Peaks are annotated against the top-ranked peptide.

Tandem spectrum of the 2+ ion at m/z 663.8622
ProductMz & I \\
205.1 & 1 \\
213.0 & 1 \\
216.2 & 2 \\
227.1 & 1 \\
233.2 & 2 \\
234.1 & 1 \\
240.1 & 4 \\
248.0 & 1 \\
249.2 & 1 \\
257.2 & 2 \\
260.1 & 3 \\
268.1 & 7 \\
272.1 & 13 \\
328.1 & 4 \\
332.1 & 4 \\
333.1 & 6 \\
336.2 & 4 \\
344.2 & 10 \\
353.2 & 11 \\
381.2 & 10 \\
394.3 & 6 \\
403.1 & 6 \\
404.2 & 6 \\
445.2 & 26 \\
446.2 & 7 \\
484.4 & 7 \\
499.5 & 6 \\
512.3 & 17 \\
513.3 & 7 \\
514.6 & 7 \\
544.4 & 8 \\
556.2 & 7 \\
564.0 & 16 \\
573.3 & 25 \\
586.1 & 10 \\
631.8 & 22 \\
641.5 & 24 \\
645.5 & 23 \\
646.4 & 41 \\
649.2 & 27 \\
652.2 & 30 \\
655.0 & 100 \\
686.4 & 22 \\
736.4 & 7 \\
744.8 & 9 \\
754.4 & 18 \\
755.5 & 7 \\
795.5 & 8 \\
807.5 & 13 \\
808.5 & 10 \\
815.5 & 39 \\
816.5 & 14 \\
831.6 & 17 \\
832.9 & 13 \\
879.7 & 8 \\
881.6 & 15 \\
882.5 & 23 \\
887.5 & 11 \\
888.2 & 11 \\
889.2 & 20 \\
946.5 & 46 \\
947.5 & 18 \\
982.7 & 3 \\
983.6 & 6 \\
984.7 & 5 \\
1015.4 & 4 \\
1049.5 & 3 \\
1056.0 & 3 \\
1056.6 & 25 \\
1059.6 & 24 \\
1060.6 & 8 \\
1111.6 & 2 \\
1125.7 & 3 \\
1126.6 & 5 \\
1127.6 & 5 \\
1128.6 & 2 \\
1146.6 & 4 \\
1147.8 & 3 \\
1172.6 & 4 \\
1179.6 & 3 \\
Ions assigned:
- 344.2: y(2)
- 445.2: y(3)
- 573.3: y(4)
- 686.4: y(5)
- 815.5: y(6)
- 946.5: y(7)
- 1059.6: y(8)
- 1172.6: y(9)
- 268.1: b(3)
- 381.2: b(4)
- 512.3: b(5)
- 641.5: b(6)
- 754.4: b(7)
- 882.5: b(8)
- 983.6: b(9)
- 1146.6: b(10)
- 736.4: b(7)-H2O
- 240.1: a(3)
- 484.4: a(5)
- 655.0: prec-H2O^2+
- 446.2: y(3) 13C
- 513.3: b(5) 13C
- 755.5: b(7) 13C
- 816.5: y(6) 13C
- 947.5: y(7) 13C
- 1060.6: y(8) 13C
- 1147.8: b(10) 13C
Leading candidate: GPILMELQTYR[Label:13C(6)] [99%]

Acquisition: The sample material stems from Homo sapiens. Conditions of this sample: strain: Flp-In T-REx 293; material: cells; time: 3 h induction. Digested with trypsin. MS instrument: LTQ Orbitrap Elite. Fragment tolerance: 0.5 m/z.